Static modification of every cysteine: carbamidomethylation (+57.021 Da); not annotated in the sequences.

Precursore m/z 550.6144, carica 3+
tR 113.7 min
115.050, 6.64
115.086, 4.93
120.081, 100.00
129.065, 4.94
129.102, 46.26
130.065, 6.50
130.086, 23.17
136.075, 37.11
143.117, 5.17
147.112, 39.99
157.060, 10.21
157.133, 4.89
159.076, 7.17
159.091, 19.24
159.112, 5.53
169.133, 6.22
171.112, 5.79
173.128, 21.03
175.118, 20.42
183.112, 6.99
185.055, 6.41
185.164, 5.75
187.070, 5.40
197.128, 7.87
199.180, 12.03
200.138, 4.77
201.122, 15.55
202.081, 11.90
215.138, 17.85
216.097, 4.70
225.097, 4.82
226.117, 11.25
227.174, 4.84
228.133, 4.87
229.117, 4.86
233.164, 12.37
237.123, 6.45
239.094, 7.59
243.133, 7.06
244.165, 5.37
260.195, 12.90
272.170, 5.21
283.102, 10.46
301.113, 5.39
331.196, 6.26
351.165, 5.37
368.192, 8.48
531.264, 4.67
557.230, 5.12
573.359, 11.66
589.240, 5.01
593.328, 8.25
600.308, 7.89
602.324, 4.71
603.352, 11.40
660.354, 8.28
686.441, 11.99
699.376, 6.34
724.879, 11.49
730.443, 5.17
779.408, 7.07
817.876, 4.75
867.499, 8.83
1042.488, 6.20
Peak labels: [(147.11, "y1"), (260.20, "y2"), (593.33, "y5"), (779.41, "y6"), (660.35, "y11++"), (724.88, "y12++"), (202.08, "b2"), (129.10, "y1-H2O"), (130.09, "y1-NH3"), (185.06, "b2-NH3"), (557.23, "b5-NH3"), (120.08, "imm(F)"), (159.09, "imm(W)")]
Proposed peptide: SNESRPVTWADFLK 90%
PTMs: none | Molecular formula: C74H112N20O23 | Theoretical neutral mass: 1648.8209 Da | Mass error: +0.3 ppm | Share of listed intensity explained: 41% | Bonds covered: 6 of 13 | Protein: PHD finger protein 24 (PHF24, A0A671V664) | Protein positions: 385-398 | Organism: Sparus aurata

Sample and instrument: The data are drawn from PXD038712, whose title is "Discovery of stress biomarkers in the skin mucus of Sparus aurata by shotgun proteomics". The sample was obtained from Sparus aurata. The protease used was trypsin. Acquisition was done on Q Exactive.